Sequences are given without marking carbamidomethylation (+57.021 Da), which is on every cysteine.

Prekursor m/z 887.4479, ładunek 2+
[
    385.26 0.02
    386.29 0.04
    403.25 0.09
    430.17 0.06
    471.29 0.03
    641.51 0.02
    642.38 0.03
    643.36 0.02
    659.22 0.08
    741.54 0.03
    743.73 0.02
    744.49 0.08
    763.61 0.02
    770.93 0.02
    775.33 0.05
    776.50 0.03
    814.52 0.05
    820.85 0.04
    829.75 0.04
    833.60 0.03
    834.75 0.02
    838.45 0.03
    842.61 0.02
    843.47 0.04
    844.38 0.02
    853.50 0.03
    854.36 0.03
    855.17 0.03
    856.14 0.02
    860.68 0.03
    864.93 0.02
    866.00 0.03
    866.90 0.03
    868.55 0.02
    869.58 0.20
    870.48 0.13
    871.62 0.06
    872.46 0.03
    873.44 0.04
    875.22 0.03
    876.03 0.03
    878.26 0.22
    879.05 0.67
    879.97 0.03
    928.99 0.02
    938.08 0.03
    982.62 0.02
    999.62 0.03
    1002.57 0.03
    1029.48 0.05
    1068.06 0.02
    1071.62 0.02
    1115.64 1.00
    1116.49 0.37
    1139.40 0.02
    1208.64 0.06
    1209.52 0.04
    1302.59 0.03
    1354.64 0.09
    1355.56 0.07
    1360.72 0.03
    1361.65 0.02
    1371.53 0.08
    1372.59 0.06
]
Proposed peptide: QRVCDLVQSGIDQGAK
Probability correct: 0.90
Other possibilities: -
Modified residues: only the fixed ones
Share of listed intensity explained: 50%
Bonds covered: 4 of 15
Order taken from the database: Q1-D5, V7-Q8, S9-D12, Q13-K16
Ions assigned:
[
    385.26 0.02 y4-H2O
    386.29 0.04 n/a
    403.25 0.09 y4
    430.17 0.06 n/a
    471.29 0.03 n/a
    641.51 0.02 n/a
    642.38 0.03 b5-NH3
    643.36 0.02 n/a
    659.22 0.08 b5
    741.54 0.03 n/a
    743.73 0.02 n/a
    744.49 0.08 a6
    763.61 0.02 n/a
    770.93 0.02 n/a
    775.33 0.05 y8
    776.50 0.03 y8 isotope
    814.52 0.05 n/a
    820.85 0.04 n/a
    829.75 0.04 n/a
    833.60 0.03 n/a
    834.75 0.02 n/a
    838.45 0.03 n/a
    842.61 0.02 n/a
    843.47 0.04 a7
    844.38 0.02 n/a
    853.50 0.03 b7-H2O
    854.36 0.03 b7-NH3
    855.17 0.03 n/a
    856.14 0.02 n/a
    860.68 0.03 n/a
    864.93 0.02 n/a
    866.00 0.03 n/a
    866.90 0.03 n/a
    868.55 0.02 n/a
    869.58 0.20 n/a
    870.48 0.13 n/a
    871.62 0.06 n/a
    872.46 0.03 n/a
    873.44 0.04 n/a
    875.22 0.03 n/a
    876.03 0.03 n/a
    878.26 0.22 prec-H2O++
    879.05 0.67 n/a
    879.97 0.03 n/a
    928.99 0.02 n/a
    938.08 0.03 n/a
    982.62 0.02 n/a
    999.62 0.03 b8
    1002.57 0.03 y10
    1029.48 0.05 n/a
    1068.06 0.02 n/a
    1071.62 0.02 n/a
    1115.64 1.00 y11
    1116.49 0.37 y11 isotope
    1139.40 0.02 n/a
    1208.64 0.06 n/a
    1209.52 0.04 n/a
    1302.59 0.03 n/a
    1354.64 0.09 b12-NH3
    1355.56 0.07 b12-NH3 isotope
    1360.72 0.03 n/a
    1361.65 0.02 n/a
    1371.53 0.08 b12
    1372.59 0.06 n/a
]

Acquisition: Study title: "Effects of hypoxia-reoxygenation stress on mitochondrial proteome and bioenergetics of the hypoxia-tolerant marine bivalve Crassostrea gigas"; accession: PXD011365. The sample was sourced from Magallana gigas. The protein sample was treated with trypsin for digestion. Fragment masses are of low resolution, good to about 0.5 m/z.